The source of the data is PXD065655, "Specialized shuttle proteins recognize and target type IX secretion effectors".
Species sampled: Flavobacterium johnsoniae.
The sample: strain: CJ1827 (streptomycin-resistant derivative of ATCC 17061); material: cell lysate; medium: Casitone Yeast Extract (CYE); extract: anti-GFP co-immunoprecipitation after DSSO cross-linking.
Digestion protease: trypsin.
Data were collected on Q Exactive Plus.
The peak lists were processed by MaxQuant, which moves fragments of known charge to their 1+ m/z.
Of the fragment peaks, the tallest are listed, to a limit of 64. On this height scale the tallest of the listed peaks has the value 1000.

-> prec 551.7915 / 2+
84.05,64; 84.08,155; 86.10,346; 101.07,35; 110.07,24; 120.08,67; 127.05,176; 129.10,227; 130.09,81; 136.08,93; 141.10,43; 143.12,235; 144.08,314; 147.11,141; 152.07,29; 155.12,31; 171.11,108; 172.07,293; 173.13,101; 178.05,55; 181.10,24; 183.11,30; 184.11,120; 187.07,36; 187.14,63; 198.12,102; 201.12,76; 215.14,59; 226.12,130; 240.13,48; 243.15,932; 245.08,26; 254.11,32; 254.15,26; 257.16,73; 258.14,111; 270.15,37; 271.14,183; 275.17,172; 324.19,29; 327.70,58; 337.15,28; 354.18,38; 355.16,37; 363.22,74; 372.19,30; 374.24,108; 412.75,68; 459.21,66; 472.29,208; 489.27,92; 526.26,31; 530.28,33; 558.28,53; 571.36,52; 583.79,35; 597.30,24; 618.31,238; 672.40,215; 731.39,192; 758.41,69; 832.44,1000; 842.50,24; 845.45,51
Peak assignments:
mz,ion
147.11,y1
275.17,y2
374.24,y3
489.27,y4
618.31,y5
731.39,y6
832.44,y7
172.07,b1
271.14,b2
372.19,b3
129.10,y1-H2O
130.09,y1-NH3
257.16,y2-H2O
258.14,y2-NH3
254.11,b2-NH3
354.18,b3-H2O
355.16,b3-NH3
144.08,a1
243.15,a2
173.13,int(VT-CO)
183.11,int(VT-H2O)
187.14,int(TL-CO)
201.12,int(VT)
215.14,int(TL)
245.08,int(ED)
459.21,int(TLED)
84.05,E-H2O immonium
84.08,K-NH3 immonium
86.10,L/I immonium
101.07,Q immonium
First choice: (cam)-NVTLEDVQK - high
Monoisotopic mass: 1101.5666 Da
Precursor error: +1.7 ppm
Bonds covered: 8 of 8
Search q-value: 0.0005
From protein: Predicted Zn-dependent peptidase (SAMN05444388_101391, A0A1M5GG65)
Neutral mass: 1101.568 Da
Stretches of unproven order: none